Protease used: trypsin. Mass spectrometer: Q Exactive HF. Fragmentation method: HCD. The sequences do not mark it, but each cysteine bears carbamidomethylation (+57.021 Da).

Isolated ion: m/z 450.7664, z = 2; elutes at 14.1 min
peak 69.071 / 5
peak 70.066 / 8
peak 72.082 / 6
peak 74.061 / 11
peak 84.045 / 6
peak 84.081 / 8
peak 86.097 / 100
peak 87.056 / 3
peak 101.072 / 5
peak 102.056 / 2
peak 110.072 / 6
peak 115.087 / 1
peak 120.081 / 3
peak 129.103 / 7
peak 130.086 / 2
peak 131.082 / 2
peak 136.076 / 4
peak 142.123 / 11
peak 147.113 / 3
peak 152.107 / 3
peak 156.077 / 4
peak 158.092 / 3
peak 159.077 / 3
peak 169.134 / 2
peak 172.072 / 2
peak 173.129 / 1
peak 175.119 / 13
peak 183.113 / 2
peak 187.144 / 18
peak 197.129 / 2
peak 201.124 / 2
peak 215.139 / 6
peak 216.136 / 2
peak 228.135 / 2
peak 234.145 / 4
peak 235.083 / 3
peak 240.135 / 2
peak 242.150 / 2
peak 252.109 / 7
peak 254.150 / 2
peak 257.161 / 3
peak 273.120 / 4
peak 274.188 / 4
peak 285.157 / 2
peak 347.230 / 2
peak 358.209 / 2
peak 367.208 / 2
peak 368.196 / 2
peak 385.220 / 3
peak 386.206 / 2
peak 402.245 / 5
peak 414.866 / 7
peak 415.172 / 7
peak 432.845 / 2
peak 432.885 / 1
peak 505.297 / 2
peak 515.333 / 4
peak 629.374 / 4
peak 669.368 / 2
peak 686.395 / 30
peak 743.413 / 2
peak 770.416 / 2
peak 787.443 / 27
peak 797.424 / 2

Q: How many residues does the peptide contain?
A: 8 residues long.

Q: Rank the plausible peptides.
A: TIGNLVQR
Reliability: 90%
Not ruled out: none in contention

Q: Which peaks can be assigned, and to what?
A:
86.10  L/I immonium
686.40  y_6
187.14  a_2
175.12  y_1
74.06  a_1
84.05  Q-NH3 immonium
215.14  b_2
72.08  V immonium
402.25  y_3
101.07  Q immonium
515.33  y_4
629.37  y_5
385.22  y_3-NH3
87.06  N immonium
158.09  y_1-NH3
285.16  internal IGN
172.07  internal GN
669.37  y_6-NH3
254.15  b_3-H2O
197.13  b_2-H2O
386.21  b_4
228.14  internal NL
368.20  b_4-H2O
358.21  a_4

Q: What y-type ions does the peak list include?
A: y1, y3, y4, y5 and y6.